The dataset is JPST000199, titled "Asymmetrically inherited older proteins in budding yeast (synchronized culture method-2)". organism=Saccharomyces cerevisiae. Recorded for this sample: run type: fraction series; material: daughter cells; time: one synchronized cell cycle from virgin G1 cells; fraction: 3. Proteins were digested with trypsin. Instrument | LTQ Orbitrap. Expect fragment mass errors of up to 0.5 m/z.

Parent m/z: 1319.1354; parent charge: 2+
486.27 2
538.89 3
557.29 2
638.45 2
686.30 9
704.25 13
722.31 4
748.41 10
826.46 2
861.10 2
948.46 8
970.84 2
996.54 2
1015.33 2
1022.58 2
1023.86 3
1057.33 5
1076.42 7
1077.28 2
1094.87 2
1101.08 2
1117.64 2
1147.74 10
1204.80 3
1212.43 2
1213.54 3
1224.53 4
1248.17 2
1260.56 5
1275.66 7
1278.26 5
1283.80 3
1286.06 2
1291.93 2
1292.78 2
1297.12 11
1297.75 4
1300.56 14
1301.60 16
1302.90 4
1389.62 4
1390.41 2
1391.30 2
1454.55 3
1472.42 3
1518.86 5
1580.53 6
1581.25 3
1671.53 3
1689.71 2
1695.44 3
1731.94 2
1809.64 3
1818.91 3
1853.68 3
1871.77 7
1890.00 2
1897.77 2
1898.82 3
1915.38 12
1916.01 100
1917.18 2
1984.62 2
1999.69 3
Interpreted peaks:
486.27  y4
748.41  y6 +MM
948.46  y8 +SI
1076.42  y9 +Q
1147.74  y10 +A
1260.56  y11 +I
1389.62  y12 +E
1518.86  y13 +E
1731.94  y15 +NV
1818.91  y16 +S
1916.01  y17 +P
1283.80  y23 2+
722.31  b7
1890.00  b18
686.30  y12-H2O 2+
1897.77  y17-H2O
1898.82  y17-NH3
704.25  b7-H2O
1871.77  b18-H2O
1077.28  y9 13C
1917.18  y17 13C
Sequences that fit:
- AMFSATIPSNVEEIAQSIMMDPVR | very high
Mods: none; Chemical formula: C113H185N29O37S3; Precursor mass error: -3.3 ppm; Matched intensity: 55%; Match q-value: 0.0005; Residues whose order the peaks leave open: M2-I7, N10-V11, S17-I18, D21-R24